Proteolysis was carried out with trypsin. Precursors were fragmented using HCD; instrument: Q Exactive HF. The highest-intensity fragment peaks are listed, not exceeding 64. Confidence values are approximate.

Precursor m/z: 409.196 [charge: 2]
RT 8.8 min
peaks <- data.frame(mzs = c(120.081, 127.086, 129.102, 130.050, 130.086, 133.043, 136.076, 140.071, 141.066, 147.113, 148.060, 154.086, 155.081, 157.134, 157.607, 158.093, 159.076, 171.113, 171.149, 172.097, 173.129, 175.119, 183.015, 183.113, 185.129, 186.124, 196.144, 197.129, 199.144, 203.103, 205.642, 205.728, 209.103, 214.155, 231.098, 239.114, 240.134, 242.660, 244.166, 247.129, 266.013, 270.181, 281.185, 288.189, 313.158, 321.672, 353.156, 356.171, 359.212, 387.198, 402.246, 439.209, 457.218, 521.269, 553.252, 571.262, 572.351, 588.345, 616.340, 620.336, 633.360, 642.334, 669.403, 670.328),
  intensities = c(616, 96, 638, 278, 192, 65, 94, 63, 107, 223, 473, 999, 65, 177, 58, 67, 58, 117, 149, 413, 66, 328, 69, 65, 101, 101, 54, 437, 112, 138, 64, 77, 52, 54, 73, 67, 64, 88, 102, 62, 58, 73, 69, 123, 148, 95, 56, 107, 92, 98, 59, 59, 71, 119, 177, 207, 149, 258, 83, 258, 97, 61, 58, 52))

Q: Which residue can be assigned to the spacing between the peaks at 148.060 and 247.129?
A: For a gap of 99.069, the match is valine (V), with residue mass 99.068.

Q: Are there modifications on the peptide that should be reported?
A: None.

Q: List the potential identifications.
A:
1. FAHTNVE 0.90

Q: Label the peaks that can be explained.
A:
148.060 y1 +E
247.129 y2 +V
356.171 b3 +FAH
457.218 b4 +T
571.262 b5 +N
670.328 b6 +V
130.050 y1-H2O
439.209 b4-H2O
553.252 b5-H2O
642.334 a6
353.156 internal HTN
120.081 immonium F

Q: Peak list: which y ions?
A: y1 and y2.

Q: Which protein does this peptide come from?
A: Protein disulfide-isomerase A3 (PDIA3, P30101), residues 184 to 190.